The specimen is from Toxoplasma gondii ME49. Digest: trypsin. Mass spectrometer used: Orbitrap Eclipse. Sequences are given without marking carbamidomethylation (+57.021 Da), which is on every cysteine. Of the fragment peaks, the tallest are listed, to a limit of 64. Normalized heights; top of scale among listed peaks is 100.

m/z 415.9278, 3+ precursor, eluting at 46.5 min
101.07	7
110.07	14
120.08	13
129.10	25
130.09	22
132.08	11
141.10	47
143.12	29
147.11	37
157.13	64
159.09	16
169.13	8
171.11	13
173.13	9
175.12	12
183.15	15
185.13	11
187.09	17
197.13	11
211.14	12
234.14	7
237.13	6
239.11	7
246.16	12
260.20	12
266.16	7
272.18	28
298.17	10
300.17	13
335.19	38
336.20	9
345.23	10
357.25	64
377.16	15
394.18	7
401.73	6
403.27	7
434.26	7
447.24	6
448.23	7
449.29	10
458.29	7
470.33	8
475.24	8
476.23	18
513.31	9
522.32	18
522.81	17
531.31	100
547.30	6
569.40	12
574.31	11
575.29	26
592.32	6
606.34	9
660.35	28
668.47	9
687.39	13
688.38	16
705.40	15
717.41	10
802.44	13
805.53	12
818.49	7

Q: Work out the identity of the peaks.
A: 147.11 [y1], 260.20 [y2], 357.25 [y3], 470.33 [y4], 569.40 [y5], 668.47 [y6], 805.53 [y7], 403.27 [y7²⁺], 185.13 [b2], 129.10 [y1-H2O], 130.09 [y1-NH3], 522.81 [y9-NH3²⁺], 660.35 [b6-NH3], 157.13 [a2], 336.20 [int HVV], 394.18 [int QQH], 449.29 [int HVVI], 101.07 [imm(Q)], 110.07 [imm(H)]

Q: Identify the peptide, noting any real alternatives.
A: ALQQHVVIPLK
ID confidence: 99%